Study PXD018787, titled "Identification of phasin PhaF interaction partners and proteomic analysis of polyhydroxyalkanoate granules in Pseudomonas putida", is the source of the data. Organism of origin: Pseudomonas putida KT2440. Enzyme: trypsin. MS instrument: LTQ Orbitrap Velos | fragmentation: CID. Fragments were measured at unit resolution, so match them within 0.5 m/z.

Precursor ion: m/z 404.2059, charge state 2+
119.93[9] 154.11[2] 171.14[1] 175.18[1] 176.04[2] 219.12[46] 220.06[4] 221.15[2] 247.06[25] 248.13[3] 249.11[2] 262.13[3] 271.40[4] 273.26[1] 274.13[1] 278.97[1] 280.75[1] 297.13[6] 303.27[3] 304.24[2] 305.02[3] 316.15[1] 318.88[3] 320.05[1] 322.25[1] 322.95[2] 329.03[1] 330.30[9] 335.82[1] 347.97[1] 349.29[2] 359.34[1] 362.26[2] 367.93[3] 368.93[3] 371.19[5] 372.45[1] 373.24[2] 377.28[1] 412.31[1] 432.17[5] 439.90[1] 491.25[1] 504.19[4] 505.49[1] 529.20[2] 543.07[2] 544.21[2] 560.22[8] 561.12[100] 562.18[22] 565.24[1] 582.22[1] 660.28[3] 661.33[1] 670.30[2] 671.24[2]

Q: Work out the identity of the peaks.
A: 219.12 -> a2, 247.06 -> b2, 262.13 -> y2, 504.19 -> y4, 561.12 -> y5, 562.18 -> y5 iso1, 660.28 -> y6, 661.33 -> y6 iso1

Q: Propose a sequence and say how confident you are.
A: FVGNQSR - almost certain

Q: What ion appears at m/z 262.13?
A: m/z 262.13 corresponds to y2, i.e. the last 2 residues (SR), charge 1+.

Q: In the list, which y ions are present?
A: y2, y4, y5 and y6.

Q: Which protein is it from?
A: Outer membrane copper receptor OprC (oprC, Q88DI7), residues 206 to 212.

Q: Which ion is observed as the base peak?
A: At m/z 561.12 the ion is y5, which denotes the last 5 residues (GNQSR), charge 1+.